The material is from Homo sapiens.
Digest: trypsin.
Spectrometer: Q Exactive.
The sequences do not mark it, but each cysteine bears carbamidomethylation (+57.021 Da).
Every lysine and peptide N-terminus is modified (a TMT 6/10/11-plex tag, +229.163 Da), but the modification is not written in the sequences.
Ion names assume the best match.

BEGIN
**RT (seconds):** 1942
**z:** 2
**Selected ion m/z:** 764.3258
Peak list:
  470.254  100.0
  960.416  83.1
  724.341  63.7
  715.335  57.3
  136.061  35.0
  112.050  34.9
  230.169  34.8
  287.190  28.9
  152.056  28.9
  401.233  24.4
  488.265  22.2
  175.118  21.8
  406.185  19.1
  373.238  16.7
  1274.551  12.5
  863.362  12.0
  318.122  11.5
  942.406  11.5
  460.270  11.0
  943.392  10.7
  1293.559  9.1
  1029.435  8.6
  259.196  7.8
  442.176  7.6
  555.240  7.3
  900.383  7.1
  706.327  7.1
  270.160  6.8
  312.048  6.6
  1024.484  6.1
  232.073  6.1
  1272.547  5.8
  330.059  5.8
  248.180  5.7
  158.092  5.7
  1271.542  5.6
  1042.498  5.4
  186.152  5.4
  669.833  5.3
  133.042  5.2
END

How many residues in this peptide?
Residue count: 12.

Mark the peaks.
ion	m/z
imm(C(cam))	133.042
y1-NH3	158.092
y1	175.118
intact tag	230.169
internal AC	232.073
a1	259.196
b1	287.190
y2-NH3	318.122
a2	373.238
b2	401.233
y3	406.185
b3-H3PO4	470.254
internal PPSSGE	555.240
prec-H3PO4^2+	715.335
y8	863.362
y9-H2O	942.406
y9-NH3	943.392
y9	960.416
b9-H3PO4	1024.484
y10-H3PO4	1029.435

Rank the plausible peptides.
  GNS(ph)PPSSGEACR | near certain

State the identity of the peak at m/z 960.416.
m/z 960.416 = y9; the last 9 residues (PPSSGEACR), charge 1+.

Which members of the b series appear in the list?
b1 and b2.

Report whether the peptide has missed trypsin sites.
No, none.